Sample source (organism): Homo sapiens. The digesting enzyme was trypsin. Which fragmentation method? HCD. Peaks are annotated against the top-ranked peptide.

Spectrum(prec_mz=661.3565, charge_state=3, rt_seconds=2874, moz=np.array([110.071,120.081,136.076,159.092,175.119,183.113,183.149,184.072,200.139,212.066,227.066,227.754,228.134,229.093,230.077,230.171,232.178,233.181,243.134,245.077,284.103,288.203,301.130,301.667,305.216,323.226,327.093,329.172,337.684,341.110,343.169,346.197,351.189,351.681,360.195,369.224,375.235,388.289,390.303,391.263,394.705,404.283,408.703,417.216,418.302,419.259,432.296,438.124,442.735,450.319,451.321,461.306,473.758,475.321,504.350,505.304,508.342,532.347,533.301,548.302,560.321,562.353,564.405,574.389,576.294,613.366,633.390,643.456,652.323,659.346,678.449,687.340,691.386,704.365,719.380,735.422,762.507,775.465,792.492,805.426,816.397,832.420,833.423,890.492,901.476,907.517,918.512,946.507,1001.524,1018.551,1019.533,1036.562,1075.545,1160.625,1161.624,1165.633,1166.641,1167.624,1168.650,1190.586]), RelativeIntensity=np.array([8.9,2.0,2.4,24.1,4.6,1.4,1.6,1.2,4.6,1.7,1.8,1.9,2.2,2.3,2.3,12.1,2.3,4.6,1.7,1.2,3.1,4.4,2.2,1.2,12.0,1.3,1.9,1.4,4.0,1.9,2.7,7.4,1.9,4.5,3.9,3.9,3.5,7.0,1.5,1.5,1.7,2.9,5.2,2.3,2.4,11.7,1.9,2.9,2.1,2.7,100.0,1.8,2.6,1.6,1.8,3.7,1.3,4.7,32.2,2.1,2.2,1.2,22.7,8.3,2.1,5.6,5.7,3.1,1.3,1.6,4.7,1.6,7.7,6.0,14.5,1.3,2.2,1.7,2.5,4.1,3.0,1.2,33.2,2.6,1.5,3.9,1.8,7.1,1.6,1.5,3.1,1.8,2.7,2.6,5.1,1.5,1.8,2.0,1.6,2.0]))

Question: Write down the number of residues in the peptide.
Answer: Peptide length = 11 residues.

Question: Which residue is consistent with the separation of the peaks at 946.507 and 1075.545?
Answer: The gap comes to 129.038. The residue that fits is glutamate (E), residue mass 129.043.

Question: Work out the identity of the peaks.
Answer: 159.092 (W immonium), 200.139 (internal NI-CO), 227.066 (internal ED-H2O), 228.134 (internal NI), 229.093 (internal NN), 230.077 (internal DN), 243.134 (internal IE), 245.077 (internal ED), 301.130 (internal NW), 305.216 (tag ion), 391.263 (a1), 419.259 (b1), 451.321 (y1), 505.304 (a2), 533.301 (b2), 564.405 (y2), 678.449 (y3), 691.386 (a3), 719.380 (b3), 775.465 (y4-NH3), 792.492 (y4), 805.426 (a4), 816.397 (b4-NH3), 833.423 (b4), 890.492 (y5-NH3), 907.517 (y5), 918.512 (a5), 946.507 (b5), 1018.551 (y6-H2O), 1019.533 (y6-NH3), 1036.562 (y6), 1075.545 (b6), 1190.586 (b7)

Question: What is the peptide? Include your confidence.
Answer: (tmtpro)-NNWNIEDNNIK(tmtpro) (confidence 99%)

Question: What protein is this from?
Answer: Copper-transporting ATPase 1 (ATP7A, Q04656), residues 1133 to 1143.

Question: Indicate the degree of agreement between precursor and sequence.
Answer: The calculated m/z comes out at 661.3578, for an error of -1.9 ppm.

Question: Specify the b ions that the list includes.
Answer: b1, b2, b3, b4, b5, b6 and b7.